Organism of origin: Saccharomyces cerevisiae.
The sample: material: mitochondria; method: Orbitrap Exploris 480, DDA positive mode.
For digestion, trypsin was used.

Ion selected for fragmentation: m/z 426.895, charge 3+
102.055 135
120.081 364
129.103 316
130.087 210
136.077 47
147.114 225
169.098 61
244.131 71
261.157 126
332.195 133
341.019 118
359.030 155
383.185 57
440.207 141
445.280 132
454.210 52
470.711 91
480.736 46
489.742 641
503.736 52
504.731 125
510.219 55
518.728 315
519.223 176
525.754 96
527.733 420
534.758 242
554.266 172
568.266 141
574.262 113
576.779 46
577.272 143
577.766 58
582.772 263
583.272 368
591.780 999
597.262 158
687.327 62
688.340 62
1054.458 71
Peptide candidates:
1. KDSINEFLANK	0.99
Calculated monoisotopic mass: 1277.6616 Da | Explained intensity: 24% | Bond coverage: 5 of 10 | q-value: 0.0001 | From protein: Altered inheritance of mitochondria protein 41, mitochondrial (AIM41, Q12032) | Taxon: Saccharomyces cerevisiae
Peak identities: 102.055 [Imm-E]; 120.081 [Imm-F]; 129.103 [y1-H2O]; 130.087 [y1-NH3]; 147.114 [y1]; 244.131 [b2]; 261.157 [y2]; 332.195 [y3]; 445.280 [y4]